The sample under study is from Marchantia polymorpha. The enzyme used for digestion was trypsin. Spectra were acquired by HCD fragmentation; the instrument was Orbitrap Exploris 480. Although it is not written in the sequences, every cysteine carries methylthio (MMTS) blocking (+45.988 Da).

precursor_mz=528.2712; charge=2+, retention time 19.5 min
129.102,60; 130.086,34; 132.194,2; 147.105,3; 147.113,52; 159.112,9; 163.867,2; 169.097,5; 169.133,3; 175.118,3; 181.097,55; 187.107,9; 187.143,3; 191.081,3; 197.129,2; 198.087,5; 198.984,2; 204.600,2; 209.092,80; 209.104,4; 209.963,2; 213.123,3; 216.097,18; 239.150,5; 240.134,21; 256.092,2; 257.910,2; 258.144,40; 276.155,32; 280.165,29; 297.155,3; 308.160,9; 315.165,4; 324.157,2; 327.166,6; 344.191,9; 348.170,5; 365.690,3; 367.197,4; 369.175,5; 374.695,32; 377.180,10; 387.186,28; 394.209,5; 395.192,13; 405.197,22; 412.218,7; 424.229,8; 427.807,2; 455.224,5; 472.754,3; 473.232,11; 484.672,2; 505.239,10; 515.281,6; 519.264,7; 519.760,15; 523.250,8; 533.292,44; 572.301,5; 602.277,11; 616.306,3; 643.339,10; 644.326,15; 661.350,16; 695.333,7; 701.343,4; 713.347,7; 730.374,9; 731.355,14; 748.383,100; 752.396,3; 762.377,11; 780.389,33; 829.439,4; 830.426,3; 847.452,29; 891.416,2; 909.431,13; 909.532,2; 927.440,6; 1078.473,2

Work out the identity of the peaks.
{"147.113": "y1 +K", "276.155": "y2 +E", "405.197": "y3 +E", "533.292": "y4 +K", "661.350": "y5 +Q", "748.383": "y6 +S", "374.695": "y6²⁺", "847.452": "y7 +V", "424.229": "y7²⁺", "472.754": "y8²⁺ +P", "209.092": "b2 +[Gln->pyro-Glu]-QP", "308.160": "b3 +V", "395.192": "b4 +S", "523.250": "b5 +Q", "780.389": "b7 +KE", "909.431": "b8 +E", "129.102": "y1-H2O", "130.086": "y1-NH3", "258.144": "y2-H2O", "387.186": "y3-H2O", "515.281": "y4-H2O", "643.339": "y5-H2O", "644.326": "y5-NH3", "730.374": "y6-H2O", "731.355": "y6-NH3", "365.690": "y6-H2O²⁺", "829.439": "y7-H2O", "830.426": "y7-NH3", "191.081": "b2-H2O", "377.180": "b4-H2O", "505.239": "b5-H2O", "762.377": "b7-H2O", "891.416": "b8-H2O", "181.097": "a2", "280.165": "a3", "367.197": "a4", "752.396": "a7", "519.264": "p-H2O²⁺", "519.760": "p-NH3²⁺", "159.112": "int(VS-CO)", "169.097": "int(VS-H2O)", "169.133": "int(PV-CO)", "187.107": "int(VS)", "197.129": "int(PV)", "198.087": "int(SQ-H2O)", "216.097": "int(SQ)", "297.155": "int(VSQ-H2O)", "315.165": "int(VSQ)", "344.191": "int(SQK)", "412.218": "int(PVSQ)", "473.232": "int(SQKE)"}

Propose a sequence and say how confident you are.
[Gln->pyro-Glu]-QPVSQKEEK
Estimated probability: 99%

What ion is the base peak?
m/z 748.383 is due to y6, that is, the last 6 residues (SQKEEK), charge 1+.

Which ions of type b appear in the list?
b2, b3, b4, b5, b7 and b8.

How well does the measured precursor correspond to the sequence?
Theoretical m/z 528.2720; mass error -1.6 ppm.

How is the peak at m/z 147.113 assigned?
At m/z 147.113: y1, corresponding to the last residue (K), charge 1+.